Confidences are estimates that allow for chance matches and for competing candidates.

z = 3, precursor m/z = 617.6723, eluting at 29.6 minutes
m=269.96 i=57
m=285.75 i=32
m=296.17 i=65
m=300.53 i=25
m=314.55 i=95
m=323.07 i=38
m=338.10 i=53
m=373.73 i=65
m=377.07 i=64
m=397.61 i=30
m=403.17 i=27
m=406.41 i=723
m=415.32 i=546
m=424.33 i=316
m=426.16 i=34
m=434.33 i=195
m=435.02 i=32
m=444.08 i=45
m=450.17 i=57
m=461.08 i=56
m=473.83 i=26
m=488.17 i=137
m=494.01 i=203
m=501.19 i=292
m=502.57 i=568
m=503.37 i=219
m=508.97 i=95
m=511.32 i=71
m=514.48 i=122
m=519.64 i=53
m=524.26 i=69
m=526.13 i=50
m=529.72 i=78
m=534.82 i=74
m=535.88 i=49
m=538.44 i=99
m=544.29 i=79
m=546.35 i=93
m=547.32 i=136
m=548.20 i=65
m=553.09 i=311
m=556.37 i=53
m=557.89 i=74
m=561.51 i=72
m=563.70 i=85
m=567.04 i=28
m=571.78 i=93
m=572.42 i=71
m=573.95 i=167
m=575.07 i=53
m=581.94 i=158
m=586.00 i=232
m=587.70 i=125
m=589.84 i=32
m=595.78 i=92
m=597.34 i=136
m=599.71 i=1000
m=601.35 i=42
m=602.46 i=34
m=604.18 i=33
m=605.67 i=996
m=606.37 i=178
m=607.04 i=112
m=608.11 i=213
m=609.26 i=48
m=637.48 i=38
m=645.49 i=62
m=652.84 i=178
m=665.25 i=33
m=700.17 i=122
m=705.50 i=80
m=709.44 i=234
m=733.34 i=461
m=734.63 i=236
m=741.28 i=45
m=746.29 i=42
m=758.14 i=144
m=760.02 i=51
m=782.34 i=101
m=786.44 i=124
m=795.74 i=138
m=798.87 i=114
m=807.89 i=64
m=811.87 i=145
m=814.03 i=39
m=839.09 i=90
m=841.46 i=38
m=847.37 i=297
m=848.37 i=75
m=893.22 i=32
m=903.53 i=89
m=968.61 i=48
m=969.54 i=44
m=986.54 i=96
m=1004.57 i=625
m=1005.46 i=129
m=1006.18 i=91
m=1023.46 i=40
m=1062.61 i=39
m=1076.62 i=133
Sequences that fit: {"K[+229.1629]ADTTTPTTSAITASR": "90%"}
Mods: a TMT 6/10/11-plex tag on K1; Elemental formula: C74[13C]4H136N21[15N]O29; Backbone bonds with an ion: 8 of 15; From protein: Bromodomain-containing protein 3 (BRD3, Q15059); Taxon: Homo sapiens; Measured neutral mass: 1849.995 Da
Peak annotations: 424.33 (b6++); 434.33 (y4); 502.57 (y10++); 514.48 (b8-H2O++); 547.32 (y5); 548.20 (y5 isotope); 553.09 (y11++); 573.95 (b9++); 652.84 (b11++); 705.50 (y7); 709.44 (b12++); 760.02 (b13++); 786.44 (b14-H2O++); 795.74 (b14++); 839.09 (b15++); 847.37 (b6); 848.37 (b6 isotope); 1004.57 (y10); 1005.46 (y10 isotope)

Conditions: The sample was sourced from Homo sapiens. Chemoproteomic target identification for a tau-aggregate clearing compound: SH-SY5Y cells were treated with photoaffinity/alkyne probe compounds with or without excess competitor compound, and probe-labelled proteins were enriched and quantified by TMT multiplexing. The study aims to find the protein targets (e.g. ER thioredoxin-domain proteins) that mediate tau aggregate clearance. Recorded for this sample: strain: SH-SY5Y; material: cell lysate; extract: streptavidin enrichment of probe-labelled proteins. For digestion, trypsin was used. Measured on Orbitrap Fusion Lumos (CID). Expect fragment mass errors of up to 0.5 m/z.